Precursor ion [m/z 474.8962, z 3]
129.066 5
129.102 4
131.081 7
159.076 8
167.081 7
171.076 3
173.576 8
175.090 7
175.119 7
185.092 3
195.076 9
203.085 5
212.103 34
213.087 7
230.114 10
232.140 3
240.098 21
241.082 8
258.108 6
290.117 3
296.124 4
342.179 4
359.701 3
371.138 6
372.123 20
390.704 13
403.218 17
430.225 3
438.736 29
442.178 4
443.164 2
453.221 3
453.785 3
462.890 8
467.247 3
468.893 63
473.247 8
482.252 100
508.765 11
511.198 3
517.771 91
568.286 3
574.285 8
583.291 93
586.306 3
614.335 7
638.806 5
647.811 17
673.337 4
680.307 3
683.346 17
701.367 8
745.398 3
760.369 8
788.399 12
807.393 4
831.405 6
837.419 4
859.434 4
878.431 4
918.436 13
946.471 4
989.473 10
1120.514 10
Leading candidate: QEMALTC(mmts)EKPVK
Confidence: 0.90
Close rivals: -
Formula: C59H103N15O19S3
Calculated monoisotopic mass: 1421.6717 Da
Precursor mass error: -3.4 ppm
Bonds covered: 4 of 11
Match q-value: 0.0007
Source protein: Multimerin-1 (Mmrn1, B2RPV6)
Protein positions: 452-463
Protein's organism: Mus musculus
Observed mass: 1421.667 Da
Order not fixed by the main ion series: L5-K12
What each peak is:
y1-H2O	129.102
internal MA-CO	175.090
internal MA	203.085
a2	230.114
b2-H2O	240.098
b2-NH3	241.082
b2	258.108
b3-H2O	371.138
b3-NH3	372.123
b4-H2O	442.178
prec-H2O+++	468.893
y8-H2O++	473.247
y8++	482.252
y9-H2O++	508.765
y9++	517.771
y10-H2O++	574.285
y10++	583.291
y11-H2O++	638.806
y11++	647.811
y8-NH3	946.471

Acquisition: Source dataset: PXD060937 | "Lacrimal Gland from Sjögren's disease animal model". The sample was prepared from Mus musculus. Experimental condition: material: lacrimal gland; strain: NOR/LtJ (NOD-derived); health: Sjögren's disease model (dry eye); time: 38 weeks of age; extract: urea lysate, S-Trap tryptic digest. Protease used: trypsin. Note that the data were acquired on Orbitrap Fusion ETD with HCD fragmentation.